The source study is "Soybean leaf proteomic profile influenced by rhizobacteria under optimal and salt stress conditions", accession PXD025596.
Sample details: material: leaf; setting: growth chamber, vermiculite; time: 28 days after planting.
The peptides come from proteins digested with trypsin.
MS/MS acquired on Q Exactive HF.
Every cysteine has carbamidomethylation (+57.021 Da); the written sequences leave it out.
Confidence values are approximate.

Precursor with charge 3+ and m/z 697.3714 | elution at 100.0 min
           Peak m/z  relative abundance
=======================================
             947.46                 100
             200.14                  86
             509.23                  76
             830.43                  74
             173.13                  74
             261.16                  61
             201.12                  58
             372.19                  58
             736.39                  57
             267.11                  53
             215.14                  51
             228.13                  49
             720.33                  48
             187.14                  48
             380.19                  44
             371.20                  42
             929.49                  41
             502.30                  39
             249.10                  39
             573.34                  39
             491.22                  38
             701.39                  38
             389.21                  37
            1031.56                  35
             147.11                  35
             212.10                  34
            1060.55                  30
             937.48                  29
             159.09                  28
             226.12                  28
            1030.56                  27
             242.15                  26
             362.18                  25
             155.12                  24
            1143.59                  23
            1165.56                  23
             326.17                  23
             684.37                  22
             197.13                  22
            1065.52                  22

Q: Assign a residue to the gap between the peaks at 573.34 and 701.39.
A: The gap is 128.05, which matches glutamine (Q), residue mass 128.06.

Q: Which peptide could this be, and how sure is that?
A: EHLEPNLGGLTVEQAIQNK
Confidence in the match: 0.90

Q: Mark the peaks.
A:
147.11: y1
173.13: int TV-CO
187.14: int LT-CO
197.13: int LT-H2O
200.14: int NL-CO
201.12: int TV
212.10: int PN
215.14: int LT
228.13: int NL
242.15: int IQ
249.10: b2-H2O
261.16: y2
267.11: b2
362.18: b3-H2O
371.20: y3-H2O
372.19: y3-NH3
380.19: b3
389.21: y3
491.22: b4-H2O
502.30: y4
509.23: b4
573.34: y5
684.37: y6-NH3
701.39: y6
720.33: b6
830.43: y7
947.46: b9
1030.56: y9
1060.55: b10
1143.59: b11-H2O